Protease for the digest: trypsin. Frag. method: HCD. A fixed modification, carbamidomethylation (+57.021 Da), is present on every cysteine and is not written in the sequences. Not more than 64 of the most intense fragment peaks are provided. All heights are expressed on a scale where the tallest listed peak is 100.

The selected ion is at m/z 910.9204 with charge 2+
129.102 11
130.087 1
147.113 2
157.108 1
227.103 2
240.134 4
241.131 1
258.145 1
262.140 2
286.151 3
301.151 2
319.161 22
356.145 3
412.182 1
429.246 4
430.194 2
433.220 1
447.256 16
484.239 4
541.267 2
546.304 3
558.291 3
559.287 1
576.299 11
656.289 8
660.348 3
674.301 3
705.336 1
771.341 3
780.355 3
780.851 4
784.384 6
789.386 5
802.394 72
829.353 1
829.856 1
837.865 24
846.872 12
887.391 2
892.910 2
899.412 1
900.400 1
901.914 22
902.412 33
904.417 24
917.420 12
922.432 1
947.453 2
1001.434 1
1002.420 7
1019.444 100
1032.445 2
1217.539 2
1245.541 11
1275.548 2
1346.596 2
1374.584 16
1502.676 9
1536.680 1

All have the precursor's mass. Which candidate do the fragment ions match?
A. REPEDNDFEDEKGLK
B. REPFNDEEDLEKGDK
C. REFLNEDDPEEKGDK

Option C. Counting the matched b and y ions gives 3 for A, 11 for B and 21 for C.

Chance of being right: 0.99
Fragment matches:
| m/z | ion |
|---|---|
| 1019.444 | b8 |
| 802.394 | y7 |
| 902.412 | parent-NH3²⁺ |
| 837.865 | b14²⁺ |
| 904.417 | b7 |
| 901.914 | parent-H2O²⁺ |
| 319.161 | y3 |
| 447.256 | y4 |
| 1374.584 | b11 |
| 917.420 | y8 |
| 1245.541 | b10 |
| 576.299 | y5 |
| 129.102 | y1-H2O |
| 1502.676 | b12 |
| 656.289 | internal PEEKGD |
| 1002.420 | b8-NH3 |
| 784.384 | y7-H2O |
| 789.386 | b6 |
| 240.134 | internal EK-H2O |
| 484.239 | internal PEEK |
| 780.851 | b13²⁺+i |
| 429.246 | y4-H2O |
| 546.304 | b4 |
| 771.341 | b13-H2O²⁺ |
| 558.291 | y5-H2O |
| 780.355 | b13²⁺ |
| 660.348 | b5 |
| 356.145 | internal PEE |
| 286.151 | b2 |
| 147.113 | y1 |
| 301.151 | y3-H2O |
| 227.103 | internal PE |
| 262.140 | y2 |
| 1032.445 | y9 |
| 887.391 | b7-NH3 |
| 430.194 | internal EKGD |
| 1217.539 | a10 |
| 829.856 | b14-NH3²⁺+i |
| 433.220 | b3 |
| 899.412 | y8-H2O |
| 1001.434 | b8-H2O |
| 130.087 | y1-NH3 |
| 258.145 | internal EK |
| 829.353 | b14-NH3²⁺ |
| 900.400 | y8-NH3 |
| 705.336 | y6 |